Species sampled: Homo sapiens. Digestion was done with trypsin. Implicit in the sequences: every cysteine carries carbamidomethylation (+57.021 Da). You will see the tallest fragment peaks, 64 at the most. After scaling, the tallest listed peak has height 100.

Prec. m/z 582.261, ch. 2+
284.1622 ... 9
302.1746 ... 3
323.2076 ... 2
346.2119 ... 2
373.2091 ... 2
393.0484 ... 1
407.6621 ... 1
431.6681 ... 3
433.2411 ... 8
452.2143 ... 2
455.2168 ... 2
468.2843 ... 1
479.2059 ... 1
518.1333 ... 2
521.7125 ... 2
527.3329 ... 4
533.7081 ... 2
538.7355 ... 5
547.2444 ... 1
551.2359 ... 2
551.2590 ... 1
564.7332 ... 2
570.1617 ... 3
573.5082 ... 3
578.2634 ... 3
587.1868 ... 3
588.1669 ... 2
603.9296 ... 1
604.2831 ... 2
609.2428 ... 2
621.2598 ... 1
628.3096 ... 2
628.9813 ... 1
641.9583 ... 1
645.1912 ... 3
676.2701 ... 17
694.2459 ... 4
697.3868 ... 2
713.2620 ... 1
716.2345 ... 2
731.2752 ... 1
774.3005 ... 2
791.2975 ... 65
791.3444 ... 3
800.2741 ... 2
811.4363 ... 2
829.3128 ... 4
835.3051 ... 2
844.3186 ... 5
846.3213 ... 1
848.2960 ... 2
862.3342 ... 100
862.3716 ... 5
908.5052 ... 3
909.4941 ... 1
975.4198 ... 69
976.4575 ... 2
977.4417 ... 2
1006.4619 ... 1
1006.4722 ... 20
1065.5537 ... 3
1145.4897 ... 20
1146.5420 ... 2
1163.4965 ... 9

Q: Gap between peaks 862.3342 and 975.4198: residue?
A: With a residue mass of 113.0841, leucine or isoleucine (L/I) matches the gap of 113.0856.

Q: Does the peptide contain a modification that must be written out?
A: Yes. Modification entry: phosphorylation on Y6.

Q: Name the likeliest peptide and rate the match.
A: STLADY[Phospho]SAQK
Conf.: very likely

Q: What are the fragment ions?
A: 862.3342 y7+, 975.4198 y8+, 791.2975 y6+, 676.2701 y5+, 284.1622 b3-H2O+, 1163.4965 parent+, 433.2411 y4+, 844.3186 y7-H2O+, 538.7355 y9++, 302.1746 b3+, 431.6681 y7++, 373.2091 b4+, 346.2119 y3+, 479.2059 y8-H2O++, 713.2620 b6-H2O+

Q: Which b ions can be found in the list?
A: b3 and b4.

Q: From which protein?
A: Apoptotic chromatin condensation inducer in the nucleus (ACIN1, Q9UKV3), residues 507 to 516.